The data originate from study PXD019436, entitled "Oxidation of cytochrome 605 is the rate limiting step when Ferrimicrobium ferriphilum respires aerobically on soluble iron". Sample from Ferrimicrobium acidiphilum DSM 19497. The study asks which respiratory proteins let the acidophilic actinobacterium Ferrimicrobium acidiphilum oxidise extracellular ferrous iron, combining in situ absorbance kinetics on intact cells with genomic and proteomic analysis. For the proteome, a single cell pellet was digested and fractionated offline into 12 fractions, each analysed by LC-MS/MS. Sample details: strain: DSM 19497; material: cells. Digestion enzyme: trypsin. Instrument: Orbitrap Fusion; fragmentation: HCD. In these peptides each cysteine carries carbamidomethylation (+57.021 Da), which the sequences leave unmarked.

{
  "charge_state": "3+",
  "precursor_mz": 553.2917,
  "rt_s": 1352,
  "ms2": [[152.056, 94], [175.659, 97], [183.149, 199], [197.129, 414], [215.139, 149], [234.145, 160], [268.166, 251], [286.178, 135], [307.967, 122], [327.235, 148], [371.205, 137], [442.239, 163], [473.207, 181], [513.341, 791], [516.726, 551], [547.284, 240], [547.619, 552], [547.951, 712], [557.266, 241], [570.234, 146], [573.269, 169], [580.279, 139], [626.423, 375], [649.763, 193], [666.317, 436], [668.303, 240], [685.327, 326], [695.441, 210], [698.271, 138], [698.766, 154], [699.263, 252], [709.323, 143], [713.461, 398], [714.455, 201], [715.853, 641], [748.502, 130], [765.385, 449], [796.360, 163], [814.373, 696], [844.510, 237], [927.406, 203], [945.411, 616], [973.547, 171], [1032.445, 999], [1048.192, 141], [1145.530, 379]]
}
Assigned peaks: 1032.445 y9; 513.341 b5; 547.951 precursor-NH3^3+ isotope; 814.373 y7; 715.853 y13^2+; 945.411 y8; 547.619 precursor-NH3^3+; 516.726 y9^2+; 765.385 y14^2+; 666.317 y12^2+; 713.461 b7; 1145.530 y10; 626.423 b6; 685.327 y6; 268.166 int VVS-H2O; 557.266 y5; 547.284 precursor-H2O^3+; 668.303 y6-NH3; 695.441 b7-H2O; 927.406 y8-H2O; 473.207 y8^2+; 973.547 b9; 573.269 y10^2+; 442.239 y4; 796.360 y7-H2O; 234.145 y2; 327.235 b3; 371.205 y3; 286.178 int VVS
Best candidate: KVVSVISMEQDAHKS [high, 99%]
Modifications: none | Calculated mass: 1656.8505 Da | Mass error: +1.7 ppm | Bonds covered: 12 of 14 | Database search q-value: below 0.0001 | Protein: Large ribosomal subunit protein bL27 (rpmA, A0A0D8FYG4) | Precursor neutral mass: 1656.853 Da | Order not shown by the fragments: S4-V5, K14-S15